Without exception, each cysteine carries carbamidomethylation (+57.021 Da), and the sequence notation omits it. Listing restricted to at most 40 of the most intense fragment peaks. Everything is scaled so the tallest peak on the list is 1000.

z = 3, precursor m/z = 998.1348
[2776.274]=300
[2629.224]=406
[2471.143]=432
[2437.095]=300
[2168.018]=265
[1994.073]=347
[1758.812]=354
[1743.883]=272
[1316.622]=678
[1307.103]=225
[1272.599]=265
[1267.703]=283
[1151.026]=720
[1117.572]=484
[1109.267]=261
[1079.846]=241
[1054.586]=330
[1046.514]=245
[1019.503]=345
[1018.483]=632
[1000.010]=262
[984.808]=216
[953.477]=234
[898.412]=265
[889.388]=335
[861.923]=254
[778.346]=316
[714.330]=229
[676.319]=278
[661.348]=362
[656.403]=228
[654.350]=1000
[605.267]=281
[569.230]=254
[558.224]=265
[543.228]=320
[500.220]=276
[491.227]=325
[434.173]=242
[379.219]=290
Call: TNFSATANQWEIYDAYVDELEKQEK
Est. probability: 0.60
Lower-ranked matches: -
Fragment assignments: y5 (661.348); y9 (1117.572); y17-H2O (2168.018); y22-NH3²⁺ (1307.103); b6-NH3 (605.267)

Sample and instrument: Organism(s): Mus musculus. Recorded for this sample: material: sperm from caudal epididymis; time: 8 weeks old; multiplexed genotypes: Tmem232 knockout and wild type. Digestion: trypsin. Instrument for these spectra: timsTOF Pro. Where isotope peaks gave a fragment's charge, it was converted to its singly charged m/z.